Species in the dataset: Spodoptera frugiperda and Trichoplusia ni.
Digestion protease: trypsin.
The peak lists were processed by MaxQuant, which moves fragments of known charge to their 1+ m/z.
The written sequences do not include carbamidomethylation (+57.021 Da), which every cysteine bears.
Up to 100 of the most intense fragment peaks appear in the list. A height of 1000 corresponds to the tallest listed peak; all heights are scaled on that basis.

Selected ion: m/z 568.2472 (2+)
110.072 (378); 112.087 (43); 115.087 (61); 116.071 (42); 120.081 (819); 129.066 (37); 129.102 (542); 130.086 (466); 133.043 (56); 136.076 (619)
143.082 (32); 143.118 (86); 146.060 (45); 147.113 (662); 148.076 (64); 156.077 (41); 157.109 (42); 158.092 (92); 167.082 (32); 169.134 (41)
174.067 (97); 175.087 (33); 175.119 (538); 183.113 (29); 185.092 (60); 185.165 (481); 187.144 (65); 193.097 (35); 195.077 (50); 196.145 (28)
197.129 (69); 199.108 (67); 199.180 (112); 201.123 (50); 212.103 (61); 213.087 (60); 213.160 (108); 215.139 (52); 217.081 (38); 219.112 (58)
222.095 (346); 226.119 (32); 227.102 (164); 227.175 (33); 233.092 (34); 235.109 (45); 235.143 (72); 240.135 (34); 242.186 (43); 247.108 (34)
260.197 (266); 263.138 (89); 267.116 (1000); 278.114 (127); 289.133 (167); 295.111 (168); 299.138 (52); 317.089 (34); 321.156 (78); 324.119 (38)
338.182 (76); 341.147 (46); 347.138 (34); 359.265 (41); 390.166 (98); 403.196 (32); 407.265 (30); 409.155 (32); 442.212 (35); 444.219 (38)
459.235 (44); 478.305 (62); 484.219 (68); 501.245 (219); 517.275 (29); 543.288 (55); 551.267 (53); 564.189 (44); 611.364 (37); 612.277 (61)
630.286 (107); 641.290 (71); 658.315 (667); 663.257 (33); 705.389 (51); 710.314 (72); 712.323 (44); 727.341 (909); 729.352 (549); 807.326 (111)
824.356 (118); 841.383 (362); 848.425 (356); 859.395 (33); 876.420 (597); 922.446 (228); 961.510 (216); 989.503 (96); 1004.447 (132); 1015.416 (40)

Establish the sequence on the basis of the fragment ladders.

Neutral precursor mass: 1134.480 Da, from m/z 568.2472 at charge 2+.

Reading from the C-terminal end, the y series starts at water plus a proton (19.018):
y1 175.119: +156.101 = R
y2 338.182: +163.063 = Y
y3 501.245: +163.063 = Y
y4 630.286: +129.041 = E
y5 727.341: +97.055 = P
y6 841.383: +114.042 = N
y7 1004.447: +163.064 = Y
Gap from the last y ion to MH+: 131.04 = M

b series, read from the N-terminus, starting from a proton (1.007):
b2 295.111: +294.104 = tentatively F + M(+15.99), or M + Y, order unknown
b3 409.155: +114.044 = N

The assignment is MYNPEYYR, and calculation gives its mass as 1134.480 Da.

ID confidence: 99%
Identified fragments: a2 (267.116), y5 (727.341), immonium Y (136.076), y1 (175.119), y6 (841.383), y3 (501.245), b2 (295.111), y7 (1004.447), y6-NH3 (824.356), y4 (630.286), int. PEY (390.166), y1-NH3 (158.092), y2-NH3 (321.156), y2 (338.182), y5-NH3 (710.314), y3-NH3 (484.219), y4-H2O (612.277), int. NPE (341.147), immonium R-NH3 (112.087), y1-H2O (157.109), b3 (409.155)